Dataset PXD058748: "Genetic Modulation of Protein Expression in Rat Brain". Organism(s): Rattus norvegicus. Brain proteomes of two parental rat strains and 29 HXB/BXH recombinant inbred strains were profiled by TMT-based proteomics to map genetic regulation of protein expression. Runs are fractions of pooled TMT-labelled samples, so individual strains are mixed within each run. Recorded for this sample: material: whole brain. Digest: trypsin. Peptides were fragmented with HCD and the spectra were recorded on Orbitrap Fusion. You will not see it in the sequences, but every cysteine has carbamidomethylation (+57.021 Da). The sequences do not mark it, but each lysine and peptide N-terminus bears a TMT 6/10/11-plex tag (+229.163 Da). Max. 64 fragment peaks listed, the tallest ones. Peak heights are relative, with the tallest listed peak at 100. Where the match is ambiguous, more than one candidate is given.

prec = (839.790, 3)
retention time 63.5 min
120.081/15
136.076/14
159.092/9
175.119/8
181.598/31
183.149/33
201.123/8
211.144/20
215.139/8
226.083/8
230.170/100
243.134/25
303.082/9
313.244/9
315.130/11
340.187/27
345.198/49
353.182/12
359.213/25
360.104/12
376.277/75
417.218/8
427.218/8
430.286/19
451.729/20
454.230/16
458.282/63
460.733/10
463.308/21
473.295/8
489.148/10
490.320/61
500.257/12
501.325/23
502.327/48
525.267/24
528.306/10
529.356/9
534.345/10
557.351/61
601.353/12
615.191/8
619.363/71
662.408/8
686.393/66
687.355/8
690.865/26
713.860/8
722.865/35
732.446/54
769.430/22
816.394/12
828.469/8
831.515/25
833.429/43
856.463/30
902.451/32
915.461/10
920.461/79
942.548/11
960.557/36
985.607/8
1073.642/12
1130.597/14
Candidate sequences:
1. EVVEM(+15.99)SPLENAIEVLENK - firm
PTMs: oxidation on M5
Calculated mass: 2516.3450 Da
From protein: Dedicator of cytokinesis protein 4 (Dock4, A0A8I5ZNR8)
Order taken from the database: P7-L8, E9-A11
What each peak is: 376.277 y1; 490.320 y2; 619.363 y3; 732.446 y4; 831.515 y5; 960.557 y6; 1073.642 y7; 359.213 b1; 458.282 b2; 557.351 b3; 686.393 b4; 833.429 b5; 920.461 b6; 1130.597 b8; 473.295 y2-NH3; 601.353 y3-H2O; 942.548 y6-H2O; 769.430 b5-CH4SO; 856.463 b6-CH4SO; 902.451 b6-H2O; 430.286 a2; 529.356 a3; 183.149 internal PL-CO; 211.144 internal PL; 215.139 internal LE-CO; 243.134 internal LE; 315.130 internal ENA; 340.187 internal PLE; 427.218 internal SPLE; 454.230 internal PLEN; 525.267 internal PLENA; 230.170 tag ion
Apparently also in the isolation window: VQDDEVGDGTTSVTVLAAELLR (3+), giving 175.119 y1; 687.355 b4; 816.394 b5; 915.461 b6; 985.607 y9